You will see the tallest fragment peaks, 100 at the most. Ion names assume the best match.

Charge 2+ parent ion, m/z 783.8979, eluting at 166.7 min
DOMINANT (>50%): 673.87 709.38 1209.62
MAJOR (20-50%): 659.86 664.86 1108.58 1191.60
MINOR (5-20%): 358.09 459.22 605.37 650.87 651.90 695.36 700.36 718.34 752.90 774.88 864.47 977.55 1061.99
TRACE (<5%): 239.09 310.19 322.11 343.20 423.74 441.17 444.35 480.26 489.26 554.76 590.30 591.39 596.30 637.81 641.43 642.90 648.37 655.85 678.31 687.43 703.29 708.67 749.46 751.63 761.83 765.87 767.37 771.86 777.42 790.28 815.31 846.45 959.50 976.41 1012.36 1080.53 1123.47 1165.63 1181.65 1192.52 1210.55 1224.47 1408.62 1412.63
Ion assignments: 358.09 is y3 | 459.22 is y4 | 590.30 is y5 | 976.41 is y9 | 1224.47 is y11 | 444.35 is b2 | 591.39 is b3 | 648.37 is b4 | 777.42 is b5 | 864.47 is b6 | 977.55 is b7 | 1108.58 is b8 | 1209.62 is b9 | 673.87 is b10 2+ | 709.38 is b11 2+ | 441.17 is y4-H2O | 846.45 is b6-H2O | 959.50 is b7-H2O | 1191.60 is b9-H2O | 664.86 is b10-H2O 2+ | 774.88 is precursor-H2O 2+ | 1192.52 is b9-H2O isotope | 1210.55 is b9 isotope
What it could be:
1) [+229.1629]-LTFGESLMTHAM [very high]
Modified residues: a TMT 6/10/11-plex tag on the N-terminus | Chemical formula: C66[13C]4H112N15[15N]O20S2 | Intensity explained: 74% | Bond coverage: 11 of 11 | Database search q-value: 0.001 | Precursor neutral mass: 1565.781 Da | Order not shown by the fragments: none

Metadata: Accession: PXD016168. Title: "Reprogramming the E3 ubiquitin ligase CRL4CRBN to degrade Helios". This sample is of Homo sapiens origin. Conditions of this sample: run type: fraction series; strain: Jurkat; material: cells; health: T-cell acute lymphoblastic leukemia cell line; time: 4 hours; tmt channels: vehicle (DMSO) x3, ALV1 1 µM, ALV2 1 µM; fraction: 2. Enzyme used for proteolysis: trypsin. Data were collected with CID fragmentation on Orbitrap Fusion Lumos. Expect fragment mass errors of up to 0.5 m/z.